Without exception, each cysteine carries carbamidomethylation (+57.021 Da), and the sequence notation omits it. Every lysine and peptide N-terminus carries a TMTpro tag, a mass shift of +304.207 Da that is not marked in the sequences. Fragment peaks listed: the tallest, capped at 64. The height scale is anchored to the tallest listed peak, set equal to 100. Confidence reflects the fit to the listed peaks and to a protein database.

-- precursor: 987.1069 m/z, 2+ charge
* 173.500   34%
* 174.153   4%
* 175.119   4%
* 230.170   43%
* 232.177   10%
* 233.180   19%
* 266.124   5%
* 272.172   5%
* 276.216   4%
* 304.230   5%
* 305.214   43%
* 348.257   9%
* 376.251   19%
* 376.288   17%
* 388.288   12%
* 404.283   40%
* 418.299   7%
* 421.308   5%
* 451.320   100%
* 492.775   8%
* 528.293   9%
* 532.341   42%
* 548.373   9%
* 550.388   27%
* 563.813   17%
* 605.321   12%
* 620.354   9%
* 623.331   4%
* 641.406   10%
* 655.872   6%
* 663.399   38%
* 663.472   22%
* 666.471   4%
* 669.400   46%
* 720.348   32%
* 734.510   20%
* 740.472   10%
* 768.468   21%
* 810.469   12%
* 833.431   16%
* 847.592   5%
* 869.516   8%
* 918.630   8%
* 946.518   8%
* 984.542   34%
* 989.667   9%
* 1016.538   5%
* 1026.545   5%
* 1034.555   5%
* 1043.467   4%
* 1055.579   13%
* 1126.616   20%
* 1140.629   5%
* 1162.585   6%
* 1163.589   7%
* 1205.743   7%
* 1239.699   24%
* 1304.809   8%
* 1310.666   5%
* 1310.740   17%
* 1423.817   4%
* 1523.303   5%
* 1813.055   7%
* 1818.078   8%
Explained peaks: 266.124 = internal QH; 305.214 = tag ion; 376.288 = a1+; 404.283 = b1+; 451.320 = y1+; 492.775 = b6++; 528.293 = b7++; 532.341 = b2+; 550.388 = y2+; 563.813 = b8++; 620.354 = b9++; 641.406 = a3+; 655.872 = b10++; 663.472 = y3+; 669.400 = b3+; 734.510 = y4+; 740.472 = a4+; 768.468 = b4+; 847.592 = y5+; 869.516 = b5+; 918.630 = y6+; 984.542 = b6+; 989.667 = y7+; 1055.579 = b7+; 1126.616 = b8+; 1205.743 = y9+; 1239.699 = b9+; 1304.809 = y10+; 1310.740 = b10+; 1423.817 = b11+
Peptide candidates:
1. VQHVTDAALAIVK [99%]
Modified residues: only the fixed ones; Elemental formula: C77[13C]14H155N19[15N]4O24; Error: +1.3 ppm; Matched intensity: 62%; Protein match: Acylglycerol kinase, mitochondrial (Agk, D3Z9L0); Species: Rattus norvegicus; Precursor neutral mass: 1972.199 Da; Residues whose order the peaks leave open: none
Probably mixed in: ANDDLLSEFPDK (2+), giving 605.321 = b3+; 663.399 = y3+; 720.348 = b4+; 810.469 = y4+; 833.431 = b5+; 946.518 = b6+; 1026.545 = y6+; 1162.585 = b8+

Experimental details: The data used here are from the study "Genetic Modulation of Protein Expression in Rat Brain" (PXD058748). This sample is of Rattus norvegicus origin. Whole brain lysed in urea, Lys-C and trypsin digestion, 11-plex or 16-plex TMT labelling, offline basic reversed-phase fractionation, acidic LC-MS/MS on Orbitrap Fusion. Recorded for this sample: material: whole brain. Proteins were digested with trypsin. How were the spectra acquired? On Orbitrap Fusion, using HCD.